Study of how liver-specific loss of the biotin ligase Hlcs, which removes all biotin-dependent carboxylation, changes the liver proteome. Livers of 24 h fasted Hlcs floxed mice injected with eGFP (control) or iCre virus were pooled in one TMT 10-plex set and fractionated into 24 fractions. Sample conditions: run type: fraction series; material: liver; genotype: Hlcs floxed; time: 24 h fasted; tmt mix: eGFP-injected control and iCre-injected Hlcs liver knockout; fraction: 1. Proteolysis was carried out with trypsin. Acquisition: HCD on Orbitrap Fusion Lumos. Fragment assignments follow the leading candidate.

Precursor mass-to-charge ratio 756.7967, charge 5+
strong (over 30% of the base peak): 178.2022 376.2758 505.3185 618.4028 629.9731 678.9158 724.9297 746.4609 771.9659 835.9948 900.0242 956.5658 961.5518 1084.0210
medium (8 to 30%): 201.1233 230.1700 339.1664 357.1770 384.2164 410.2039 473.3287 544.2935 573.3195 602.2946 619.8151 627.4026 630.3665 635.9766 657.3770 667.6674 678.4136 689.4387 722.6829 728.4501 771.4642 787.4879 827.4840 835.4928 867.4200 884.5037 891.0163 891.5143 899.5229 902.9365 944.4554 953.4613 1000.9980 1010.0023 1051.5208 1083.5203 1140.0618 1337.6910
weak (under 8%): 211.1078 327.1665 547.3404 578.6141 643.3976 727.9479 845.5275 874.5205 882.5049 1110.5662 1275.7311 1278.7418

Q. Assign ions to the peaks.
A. cleaved tag 230.1700, int PTQ 327.1665, y1 376.2758, b5²⁺ 384.2164, a3 473.3287, y2 505.3185, b15³⁺ 578.6141, b16³⁺ 602.2946, y3 618.4028, b10²⁺ 619.8151, b4 630.3665, b17³⁺ 635.9766, y4 689.4387, b19³⁺ 722.6829, y5-H2O 728.4501, y5 746.4609, b15²⁺ 867.4200, y6 874.5205, b16²⁺ 902.9365, b17-H2O²⁺ 944.4554, b17²⁺ 953.4613, y7 961.5518, b18-H2O²⁺ 1000.9980, b18²⁺ 1010.0023, b19²⁺ 1083.5203, b19²⁺ M+1 1084.0210, b8 1110.5662, b20²⁺ 1140.0618, b11 1337.6910

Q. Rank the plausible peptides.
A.
1. (tmt)-AISEHVEDAGVHSGDATLM(ox)LPTQTISQGAIEK(tmt), probability 0.99

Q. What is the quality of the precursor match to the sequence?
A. The computed m/z is 756.7963; the error is therefore +0.5 ppm.

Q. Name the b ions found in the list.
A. b4, b5, b8, b10, b11, b15, b16, b17, b18, b19 and b20.

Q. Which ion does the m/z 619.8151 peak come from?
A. m/z 619.8151 is b10²⁺: the first 10 residues (AISEHVEDAG), charge 2+.